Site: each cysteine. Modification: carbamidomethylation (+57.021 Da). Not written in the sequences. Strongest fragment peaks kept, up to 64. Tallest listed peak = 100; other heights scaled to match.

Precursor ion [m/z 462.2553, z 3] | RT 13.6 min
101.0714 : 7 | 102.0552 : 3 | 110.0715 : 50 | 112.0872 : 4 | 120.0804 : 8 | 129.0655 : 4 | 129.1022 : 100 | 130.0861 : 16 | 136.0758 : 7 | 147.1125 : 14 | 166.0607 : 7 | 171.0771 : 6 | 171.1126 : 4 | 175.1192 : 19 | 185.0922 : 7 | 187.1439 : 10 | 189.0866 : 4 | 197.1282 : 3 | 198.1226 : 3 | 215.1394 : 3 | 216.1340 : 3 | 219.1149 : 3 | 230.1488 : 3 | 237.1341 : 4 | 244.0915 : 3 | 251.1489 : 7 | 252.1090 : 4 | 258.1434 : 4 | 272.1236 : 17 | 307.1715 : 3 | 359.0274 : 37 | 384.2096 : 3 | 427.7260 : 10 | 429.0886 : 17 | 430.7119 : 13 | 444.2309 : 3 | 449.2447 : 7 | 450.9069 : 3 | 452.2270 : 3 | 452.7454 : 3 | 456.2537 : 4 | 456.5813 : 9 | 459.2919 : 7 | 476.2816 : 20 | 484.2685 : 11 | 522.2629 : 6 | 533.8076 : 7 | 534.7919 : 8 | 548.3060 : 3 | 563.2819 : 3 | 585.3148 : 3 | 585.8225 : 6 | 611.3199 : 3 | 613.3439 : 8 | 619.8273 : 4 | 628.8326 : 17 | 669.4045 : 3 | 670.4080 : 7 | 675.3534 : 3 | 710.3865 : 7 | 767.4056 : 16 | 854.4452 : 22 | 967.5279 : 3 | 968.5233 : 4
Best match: KSTTLSGPHSTIR, 99%
Mods: none; Mass error: -2.1 ppm; Intensity explained: 38%; Cleavages seen: 10 of 12; Organism: Homo sapiens; Order taken from the database: S10-I12
Annotated peaks:
| m/z | ion |
|---|---|
| 175.1192 | y1 |
| 476.2816 | y4 |
| 613.3439 | y5 |
| 307.1715 | y5^2+ |
| 710.3865 | y6 |
| 767.4056 | y7 |
| 384.2096 | y7^2+ |
| 854.4452 | y8 |
| 427.7260 | y8^2+ |
| 967.5279 | y9 |
| 484.2685 | y9^2+ |
| 534.7919 | y10^2+ |
| 585.3148 | y11^2+ |
| 628.8326 | y12^2+ |
| 216.1340 | b2 |
| 619.8273 | y12-H2O^2+ |
| 198.1226 | b2-H2O |
| 456.2537 | prec-H2O^3+ |
| 456.5813 | prec-NH3^3+ |
| 258.1434 | int LSG |
| 110.0715 | immonium H |
| 112.0872 | immonium R-NH3 |
| 968.5233 | y9 isotope |

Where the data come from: The origin of the sample is Homo sapiens. Experimental condition: method: label-free. Protease: trypsin. Fragmentation: HCD.